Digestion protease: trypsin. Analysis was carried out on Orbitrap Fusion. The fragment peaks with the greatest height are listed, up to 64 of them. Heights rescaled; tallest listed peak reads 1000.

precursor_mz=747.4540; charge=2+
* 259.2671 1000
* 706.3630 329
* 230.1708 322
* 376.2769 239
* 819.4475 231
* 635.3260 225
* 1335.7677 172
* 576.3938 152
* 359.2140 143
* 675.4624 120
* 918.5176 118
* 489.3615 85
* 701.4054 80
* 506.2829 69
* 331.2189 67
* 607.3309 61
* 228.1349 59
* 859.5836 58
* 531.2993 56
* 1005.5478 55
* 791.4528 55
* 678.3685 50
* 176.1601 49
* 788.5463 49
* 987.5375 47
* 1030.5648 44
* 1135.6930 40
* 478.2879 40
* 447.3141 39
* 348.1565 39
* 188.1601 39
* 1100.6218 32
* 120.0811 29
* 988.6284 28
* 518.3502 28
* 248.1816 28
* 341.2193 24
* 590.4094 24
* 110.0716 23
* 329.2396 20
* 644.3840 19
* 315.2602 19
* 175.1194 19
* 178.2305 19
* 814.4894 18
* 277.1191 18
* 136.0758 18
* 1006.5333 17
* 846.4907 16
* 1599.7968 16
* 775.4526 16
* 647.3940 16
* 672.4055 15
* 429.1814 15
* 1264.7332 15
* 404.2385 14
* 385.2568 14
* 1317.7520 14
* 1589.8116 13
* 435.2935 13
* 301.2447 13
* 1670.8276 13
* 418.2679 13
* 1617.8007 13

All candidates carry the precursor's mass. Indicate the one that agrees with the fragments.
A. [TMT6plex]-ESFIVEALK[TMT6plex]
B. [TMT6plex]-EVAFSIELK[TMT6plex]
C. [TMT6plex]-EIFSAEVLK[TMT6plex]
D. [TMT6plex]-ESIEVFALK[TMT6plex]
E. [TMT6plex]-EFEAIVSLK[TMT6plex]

Answer: E ([TMT6plex]-EFEAIVSLK[TMT6plex]).

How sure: 0.99
Peak labels: 120.08 [immonium F]; 230.17 [whole tag]; 277.12 [int(FE)]; 331.22 [a(1)]; 348.16 [int(FEA)]; 359.21 [b(1)]; 376.28 [y(1)]; 478.29 [a(2)]; 489.36 [y(2)]; 506.28 [b(2)]; 576.39 [y(3)]; 607.33 [a(3)]; 635.33 [b(3)]; 675.46 [y(4)]; 678.37 [a(4)]; 706.36 [b(4)]; 788.55 [y(5)]; 791.45 [a(5)]; 819.45 [b(5)]; 859.58 [y(6)]; 918.52 [b(6)]; 987.54 [b(7)-H2O]; 988.63 [y(7)]; 1005.55 [b(7)]; 1100.62 [b(8)-H2O]; 1135.69 [y(8)]